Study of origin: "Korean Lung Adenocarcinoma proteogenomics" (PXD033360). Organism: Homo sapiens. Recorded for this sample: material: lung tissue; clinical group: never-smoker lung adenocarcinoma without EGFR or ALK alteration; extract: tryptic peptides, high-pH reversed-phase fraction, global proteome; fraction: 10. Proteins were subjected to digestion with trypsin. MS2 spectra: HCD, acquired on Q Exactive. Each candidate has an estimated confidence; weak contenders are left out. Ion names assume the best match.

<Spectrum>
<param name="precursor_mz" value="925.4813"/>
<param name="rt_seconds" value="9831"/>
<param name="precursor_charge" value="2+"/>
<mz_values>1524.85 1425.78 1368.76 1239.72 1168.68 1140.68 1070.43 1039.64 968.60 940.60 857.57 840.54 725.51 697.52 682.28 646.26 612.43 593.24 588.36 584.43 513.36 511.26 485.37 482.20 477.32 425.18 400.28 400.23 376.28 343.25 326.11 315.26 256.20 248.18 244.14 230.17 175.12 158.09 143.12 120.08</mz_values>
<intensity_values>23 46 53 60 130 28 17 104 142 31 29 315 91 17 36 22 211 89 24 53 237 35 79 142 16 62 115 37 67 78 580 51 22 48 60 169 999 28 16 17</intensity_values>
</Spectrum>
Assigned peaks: 158.09 y1-NH3 | 175.12 y1 | 230.17 intact tag | 315.26 a1 | 326.11 y2 | 343.25 b1 | 400.28 b2 | 425.18 y3 | 482.20 y4 | 485.37 a3 | 513.36 b3 | 584.43 a4 | 593.24 y5-H2O | 612.43 b4 | 682.28 y6 | 697.52 a5 | 725.51 b5 | 840.54 b6 | 940.60 a7 | 968.60 b7 | 1039.64 b8 | 1140.68 a9 | 1168.68 b9 | 1239.72 b10 | 1368.76 b11 | 1425.78 b12 | 1524.85 b13
Top hit: [+229.1629]-LGLVLDQAEAEGVC[+47.9847]R - fairly high, 90%
Formula: C74[13C]4H133N20[15N]O28S
Mass error: +1.4 ppm
Share of listed intensity explained: 91%
Backbone bonds with an ion: 14 of 14
Protein's organism: Homo sapiens
Precursor neutral mass: 1848.948 Da